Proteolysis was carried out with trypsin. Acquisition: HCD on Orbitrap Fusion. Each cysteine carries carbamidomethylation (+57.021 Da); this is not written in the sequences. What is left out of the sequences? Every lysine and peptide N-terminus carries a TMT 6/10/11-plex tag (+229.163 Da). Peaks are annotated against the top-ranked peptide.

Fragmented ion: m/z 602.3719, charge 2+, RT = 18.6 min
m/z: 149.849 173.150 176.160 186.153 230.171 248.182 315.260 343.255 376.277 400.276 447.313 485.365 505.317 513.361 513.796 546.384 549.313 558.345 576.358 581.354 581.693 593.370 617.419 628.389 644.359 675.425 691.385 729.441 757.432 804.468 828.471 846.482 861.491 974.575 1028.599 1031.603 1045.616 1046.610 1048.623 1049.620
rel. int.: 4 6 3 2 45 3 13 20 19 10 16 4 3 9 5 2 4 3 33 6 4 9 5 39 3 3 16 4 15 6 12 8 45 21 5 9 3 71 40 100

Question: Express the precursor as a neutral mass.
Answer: Using (m/z − 1.00728) × 2, the mass is 1202.729 Da.

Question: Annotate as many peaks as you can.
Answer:
376.277  y1 +K
447.313  y2 +A
576.358  y3 +E
691.385  y4 +D
804.468  y5 +L
861.491  y6 +G
343.255  b1 +L
400.276  b2 +G
513.361  b3 +L
628.389  b4 +D
757.432  b5 +E
828.471  b6 +A
558.345  y3-H2O
315.260  a1
485.365  a3
729.441  a5
593.370  precursor-H2O^2
230.171  whole tag

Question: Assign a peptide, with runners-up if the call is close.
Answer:
- LGLDEAK (very strong)